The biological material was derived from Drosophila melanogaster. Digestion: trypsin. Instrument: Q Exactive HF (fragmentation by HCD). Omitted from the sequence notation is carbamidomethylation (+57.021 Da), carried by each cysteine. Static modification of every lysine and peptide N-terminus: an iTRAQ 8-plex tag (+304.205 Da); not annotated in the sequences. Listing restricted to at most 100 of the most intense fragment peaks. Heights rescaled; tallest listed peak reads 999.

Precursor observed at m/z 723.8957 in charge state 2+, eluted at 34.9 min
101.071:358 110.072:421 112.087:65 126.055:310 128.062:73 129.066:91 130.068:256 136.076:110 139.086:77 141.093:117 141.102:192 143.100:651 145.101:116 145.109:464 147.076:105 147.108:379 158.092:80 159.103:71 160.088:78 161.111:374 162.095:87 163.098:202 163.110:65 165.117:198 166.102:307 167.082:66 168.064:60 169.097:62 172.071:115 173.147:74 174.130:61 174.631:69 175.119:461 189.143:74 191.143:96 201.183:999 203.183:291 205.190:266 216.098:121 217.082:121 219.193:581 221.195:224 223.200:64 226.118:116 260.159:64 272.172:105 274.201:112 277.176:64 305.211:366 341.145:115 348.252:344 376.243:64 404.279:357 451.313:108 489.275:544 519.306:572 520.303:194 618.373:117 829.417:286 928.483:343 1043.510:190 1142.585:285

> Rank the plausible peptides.
1. VDVPQDLSNR (confidence 0.99)

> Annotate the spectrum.
  101.071 immonium Q
  112.087 immonium R-NH3
  158.092 y1-NH3
  175.119 y1
  305.211 tag ion
  341.145 PQD internal
  404.279 b1
  489.275 y4
  519.306 b2
  618.373 b3
  829.417 y7
  928.483 y8
  1043.510 y9

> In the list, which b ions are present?
b1, b2 and b3.

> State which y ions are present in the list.
y1, y4, y7, y8 and y9.